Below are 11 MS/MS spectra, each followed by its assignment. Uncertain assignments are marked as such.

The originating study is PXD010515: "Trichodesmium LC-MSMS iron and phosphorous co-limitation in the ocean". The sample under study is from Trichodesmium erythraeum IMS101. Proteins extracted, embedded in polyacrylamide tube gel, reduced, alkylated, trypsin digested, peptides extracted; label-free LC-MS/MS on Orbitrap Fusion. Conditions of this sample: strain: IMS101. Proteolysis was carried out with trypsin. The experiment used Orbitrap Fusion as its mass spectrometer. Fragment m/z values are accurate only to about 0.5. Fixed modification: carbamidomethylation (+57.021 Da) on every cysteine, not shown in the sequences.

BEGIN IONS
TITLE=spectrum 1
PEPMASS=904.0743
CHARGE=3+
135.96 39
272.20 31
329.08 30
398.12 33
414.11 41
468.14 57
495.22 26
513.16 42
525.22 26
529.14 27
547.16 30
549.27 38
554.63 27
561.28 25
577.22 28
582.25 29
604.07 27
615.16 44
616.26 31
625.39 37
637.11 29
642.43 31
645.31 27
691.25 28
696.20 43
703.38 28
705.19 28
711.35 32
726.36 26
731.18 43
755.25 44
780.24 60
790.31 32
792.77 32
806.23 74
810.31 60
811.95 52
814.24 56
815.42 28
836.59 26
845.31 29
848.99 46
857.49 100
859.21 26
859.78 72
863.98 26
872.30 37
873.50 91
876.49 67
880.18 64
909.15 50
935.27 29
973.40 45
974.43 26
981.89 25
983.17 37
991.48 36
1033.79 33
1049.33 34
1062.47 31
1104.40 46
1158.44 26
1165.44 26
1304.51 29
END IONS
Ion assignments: 135.96 -> Y immonium; 468.14 -> y(4); 582.25 -> y(5); 696.20 -> y(6); 726.36 -> y(12)++; 810.31 -> y(7); 973.40 -> y(8); 974.43 -> y(8) isotope; 1104.40 -> y(9); 1158.44 -> y(10)-NH3; 1304.51 -> y(11)
Shortlist:
* ITTTDQSVNNNAFEAMYNNNAYSK 90%

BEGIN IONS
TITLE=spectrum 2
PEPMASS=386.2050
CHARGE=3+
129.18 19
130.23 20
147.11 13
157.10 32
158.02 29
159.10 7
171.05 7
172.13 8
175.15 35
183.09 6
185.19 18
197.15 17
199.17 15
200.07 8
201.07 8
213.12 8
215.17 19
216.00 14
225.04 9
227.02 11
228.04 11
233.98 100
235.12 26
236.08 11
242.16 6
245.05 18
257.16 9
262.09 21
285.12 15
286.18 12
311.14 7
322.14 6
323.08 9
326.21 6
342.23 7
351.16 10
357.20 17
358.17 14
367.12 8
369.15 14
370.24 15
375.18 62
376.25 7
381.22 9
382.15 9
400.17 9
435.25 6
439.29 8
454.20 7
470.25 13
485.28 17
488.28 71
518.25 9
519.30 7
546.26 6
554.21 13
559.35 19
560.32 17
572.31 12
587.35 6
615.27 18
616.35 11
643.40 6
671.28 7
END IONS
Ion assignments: 147.11 -> y(1); 157.10 -> a(2); 185.19 -> b(2); 233.98 -> y(2); 311.14 -> b(6)-H2O++; 381.22 -> y(3); 518.25 -> y(4); 615.27 -> y(5)
Shortlist:
* ALEIDPHFSK 80%

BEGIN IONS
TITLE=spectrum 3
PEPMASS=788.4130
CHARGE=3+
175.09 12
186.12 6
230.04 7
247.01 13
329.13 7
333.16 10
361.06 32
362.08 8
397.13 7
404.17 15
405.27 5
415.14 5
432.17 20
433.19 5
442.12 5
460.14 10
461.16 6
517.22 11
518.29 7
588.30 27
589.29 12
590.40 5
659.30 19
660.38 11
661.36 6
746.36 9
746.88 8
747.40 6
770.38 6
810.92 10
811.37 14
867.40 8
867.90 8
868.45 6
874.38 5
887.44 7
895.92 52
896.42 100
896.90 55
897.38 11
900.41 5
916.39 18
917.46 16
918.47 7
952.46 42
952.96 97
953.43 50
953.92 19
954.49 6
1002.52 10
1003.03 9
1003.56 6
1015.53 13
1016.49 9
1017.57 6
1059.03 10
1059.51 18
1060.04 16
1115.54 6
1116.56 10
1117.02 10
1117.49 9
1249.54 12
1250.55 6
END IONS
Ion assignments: no assignments
Shortlist: no reliable match

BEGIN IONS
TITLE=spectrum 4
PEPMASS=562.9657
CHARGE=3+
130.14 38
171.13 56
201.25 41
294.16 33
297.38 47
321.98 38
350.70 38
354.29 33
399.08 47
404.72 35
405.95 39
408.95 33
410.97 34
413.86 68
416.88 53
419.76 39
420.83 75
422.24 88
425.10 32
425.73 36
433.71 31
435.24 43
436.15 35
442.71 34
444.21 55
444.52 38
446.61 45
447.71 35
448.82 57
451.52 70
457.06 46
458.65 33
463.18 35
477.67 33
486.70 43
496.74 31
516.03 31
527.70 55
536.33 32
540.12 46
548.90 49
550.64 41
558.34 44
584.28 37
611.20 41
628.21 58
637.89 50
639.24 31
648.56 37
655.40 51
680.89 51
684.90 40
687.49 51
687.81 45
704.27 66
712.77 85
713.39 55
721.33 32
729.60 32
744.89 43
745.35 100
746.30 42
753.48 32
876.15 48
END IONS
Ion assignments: no assignments
Shortlist: unassigned

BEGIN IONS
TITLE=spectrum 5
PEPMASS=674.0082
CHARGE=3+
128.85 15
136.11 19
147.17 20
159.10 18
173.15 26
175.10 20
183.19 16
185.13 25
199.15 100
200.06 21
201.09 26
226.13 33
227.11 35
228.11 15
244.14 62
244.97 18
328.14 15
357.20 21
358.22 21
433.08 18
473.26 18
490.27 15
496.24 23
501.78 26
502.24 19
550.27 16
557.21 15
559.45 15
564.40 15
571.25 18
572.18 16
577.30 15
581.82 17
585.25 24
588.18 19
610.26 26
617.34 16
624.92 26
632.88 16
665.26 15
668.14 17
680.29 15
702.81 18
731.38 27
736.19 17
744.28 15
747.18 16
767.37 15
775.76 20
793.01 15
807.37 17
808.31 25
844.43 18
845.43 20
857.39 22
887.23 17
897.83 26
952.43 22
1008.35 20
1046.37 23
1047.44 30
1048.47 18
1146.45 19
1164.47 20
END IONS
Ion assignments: no assignments
Shortlist: no confident match

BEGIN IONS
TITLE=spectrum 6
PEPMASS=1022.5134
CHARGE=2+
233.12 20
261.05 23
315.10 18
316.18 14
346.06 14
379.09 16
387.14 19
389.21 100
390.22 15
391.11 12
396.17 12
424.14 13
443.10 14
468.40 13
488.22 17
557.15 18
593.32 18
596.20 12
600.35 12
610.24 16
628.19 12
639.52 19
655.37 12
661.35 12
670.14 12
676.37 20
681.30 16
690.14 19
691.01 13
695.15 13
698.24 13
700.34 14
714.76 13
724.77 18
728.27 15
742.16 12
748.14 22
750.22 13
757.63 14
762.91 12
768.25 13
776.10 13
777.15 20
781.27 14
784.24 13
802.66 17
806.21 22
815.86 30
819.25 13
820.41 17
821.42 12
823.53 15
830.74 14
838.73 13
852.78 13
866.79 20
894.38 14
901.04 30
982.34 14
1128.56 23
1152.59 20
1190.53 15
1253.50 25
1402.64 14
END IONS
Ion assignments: no assignments
Shortlist: no reliable match

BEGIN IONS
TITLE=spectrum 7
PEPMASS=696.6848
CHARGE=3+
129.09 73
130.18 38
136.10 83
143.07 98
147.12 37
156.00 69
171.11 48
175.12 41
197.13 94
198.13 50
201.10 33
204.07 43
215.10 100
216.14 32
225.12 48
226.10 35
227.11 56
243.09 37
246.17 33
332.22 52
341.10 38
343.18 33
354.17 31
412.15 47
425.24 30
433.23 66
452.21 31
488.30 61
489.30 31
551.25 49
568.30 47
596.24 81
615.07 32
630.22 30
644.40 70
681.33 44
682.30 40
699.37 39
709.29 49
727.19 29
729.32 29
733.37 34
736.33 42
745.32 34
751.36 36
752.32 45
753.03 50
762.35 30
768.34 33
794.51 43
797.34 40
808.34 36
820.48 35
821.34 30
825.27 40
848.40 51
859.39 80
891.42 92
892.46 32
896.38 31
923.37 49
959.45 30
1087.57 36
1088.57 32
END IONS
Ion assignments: 175.12 -> y(1); 215.10 -> a(2); 243.09 -> b(2); 412.15 -> y(11)+++; 681.33 -> y(12)++; 699.37 -> b(12)++; 727.19 -> b(6); 762.35 -> y(7); 859.39 -> y(15)++; 923.37 -> y(16)++
Shortlist:
* ELELLEQRAIMAQDESGR 65%

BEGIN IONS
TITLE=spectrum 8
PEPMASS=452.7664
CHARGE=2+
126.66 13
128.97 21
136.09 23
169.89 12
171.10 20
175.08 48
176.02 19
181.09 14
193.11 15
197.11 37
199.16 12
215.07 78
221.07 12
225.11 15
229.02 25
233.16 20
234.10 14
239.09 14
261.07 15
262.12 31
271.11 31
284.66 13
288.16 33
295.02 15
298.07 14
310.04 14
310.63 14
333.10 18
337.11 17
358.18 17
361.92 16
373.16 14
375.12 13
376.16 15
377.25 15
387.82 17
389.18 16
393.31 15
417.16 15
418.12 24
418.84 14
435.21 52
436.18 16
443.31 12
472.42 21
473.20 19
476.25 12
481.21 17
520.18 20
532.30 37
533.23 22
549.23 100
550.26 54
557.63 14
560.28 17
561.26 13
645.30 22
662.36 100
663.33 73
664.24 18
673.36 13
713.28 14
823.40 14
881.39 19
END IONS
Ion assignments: 175.08 -> y(1); 215.07 -> a(2); 225.11 -> b(2)-H2O; 271.11 -> y(2)-NH3; 288.16 -> y(2); 435.21 -> y(3); 436.18 -> y(3) isotope; 549.23 -> y(4); 645.30 -> y(5)-NH3; 662.36 -> y(5)
Shortlist:
* ELLNFLR 85%

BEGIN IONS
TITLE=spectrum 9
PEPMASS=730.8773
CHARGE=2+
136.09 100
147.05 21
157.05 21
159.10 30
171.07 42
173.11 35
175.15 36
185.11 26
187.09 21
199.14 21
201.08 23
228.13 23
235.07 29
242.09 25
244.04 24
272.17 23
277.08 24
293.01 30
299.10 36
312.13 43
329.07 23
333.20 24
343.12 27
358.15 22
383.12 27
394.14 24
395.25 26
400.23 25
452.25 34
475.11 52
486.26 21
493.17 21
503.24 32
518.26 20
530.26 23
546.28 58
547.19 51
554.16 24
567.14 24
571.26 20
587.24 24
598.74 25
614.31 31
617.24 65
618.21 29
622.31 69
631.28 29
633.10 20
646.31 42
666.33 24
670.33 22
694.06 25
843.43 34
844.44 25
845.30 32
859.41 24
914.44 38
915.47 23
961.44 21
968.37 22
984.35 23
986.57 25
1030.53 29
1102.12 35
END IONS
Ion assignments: no assignments
Shortlist: unidentified

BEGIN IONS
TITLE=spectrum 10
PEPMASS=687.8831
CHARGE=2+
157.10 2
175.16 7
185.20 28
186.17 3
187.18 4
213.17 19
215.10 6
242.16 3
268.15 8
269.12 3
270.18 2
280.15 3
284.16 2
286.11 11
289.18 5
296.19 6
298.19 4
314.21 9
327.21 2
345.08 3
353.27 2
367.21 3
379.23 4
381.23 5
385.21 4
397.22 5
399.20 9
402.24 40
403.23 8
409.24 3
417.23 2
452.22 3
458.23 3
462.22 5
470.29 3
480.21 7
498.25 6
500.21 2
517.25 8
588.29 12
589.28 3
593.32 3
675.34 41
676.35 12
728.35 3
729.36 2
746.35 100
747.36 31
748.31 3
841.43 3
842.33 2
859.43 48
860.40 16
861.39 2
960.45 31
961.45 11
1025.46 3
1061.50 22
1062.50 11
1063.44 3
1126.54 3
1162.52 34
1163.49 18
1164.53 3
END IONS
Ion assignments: no assignments
Shortlist: unidentified

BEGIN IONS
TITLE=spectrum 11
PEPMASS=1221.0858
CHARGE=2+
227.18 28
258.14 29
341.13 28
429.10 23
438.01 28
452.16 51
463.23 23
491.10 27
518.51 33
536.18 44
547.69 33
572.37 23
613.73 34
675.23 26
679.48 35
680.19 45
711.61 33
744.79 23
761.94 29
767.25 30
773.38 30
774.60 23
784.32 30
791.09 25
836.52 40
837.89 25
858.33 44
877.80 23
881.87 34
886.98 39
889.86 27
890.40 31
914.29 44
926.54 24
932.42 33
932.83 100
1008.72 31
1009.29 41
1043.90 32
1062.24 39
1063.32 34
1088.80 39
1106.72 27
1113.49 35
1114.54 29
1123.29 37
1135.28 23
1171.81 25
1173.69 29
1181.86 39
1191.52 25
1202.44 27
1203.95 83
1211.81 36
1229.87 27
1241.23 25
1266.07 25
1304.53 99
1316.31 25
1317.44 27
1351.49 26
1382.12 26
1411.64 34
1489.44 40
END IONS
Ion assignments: no assignments
Shortlist: no reliable match